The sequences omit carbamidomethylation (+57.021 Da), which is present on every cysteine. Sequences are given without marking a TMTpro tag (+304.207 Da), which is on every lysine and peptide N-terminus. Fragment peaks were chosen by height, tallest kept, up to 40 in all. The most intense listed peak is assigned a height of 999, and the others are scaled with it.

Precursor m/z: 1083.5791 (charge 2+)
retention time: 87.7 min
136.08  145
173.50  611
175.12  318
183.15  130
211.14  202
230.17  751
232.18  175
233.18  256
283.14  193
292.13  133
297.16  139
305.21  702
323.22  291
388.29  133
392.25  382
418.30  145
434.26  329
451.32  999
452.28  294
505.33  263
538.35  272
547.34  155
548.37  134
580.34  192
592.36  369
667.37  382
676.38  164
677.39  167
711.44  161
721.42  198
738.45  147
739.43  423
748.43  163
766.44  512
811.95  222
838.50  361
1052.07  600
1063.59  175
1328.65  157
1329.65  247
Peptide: SLSFVPGNDFEMSK
Reliability: 90%
Other contenders: none close
Chemical formula: C85[13C]14H154N18[15N]4O29S; Theoretical neutral mass: 2165.1324 Da; Error: +5.2 ppm; Bond coverage: 7 of 13; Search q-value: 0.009; Protein match: AT-rich interaction domain 1A (Arid1a, D4A3E3); Location: 1996-2009; Order not shown by the fragments: P6-M12
Peak assignments:
intact tag	305.21
b1	392.25
y1	451.32
b2	505.33
y2	538.35
b3	592.36
a4	711.44
b4-H2O	721.42
b4	739.43
b5	838.50
y9	1328.65
y9 isotope	1329.65

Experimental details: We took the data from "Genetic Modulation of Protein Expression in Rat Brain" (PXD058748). Sample from Rattus norvegicus. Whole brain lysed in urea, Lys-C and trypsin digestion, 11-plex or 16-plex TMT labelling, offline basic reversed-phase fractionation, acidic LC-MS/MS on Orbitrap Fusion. Proteolytic enzyme: trypsin. Spectra were recorded on Orbitrap Fusion using HCD fragmentation.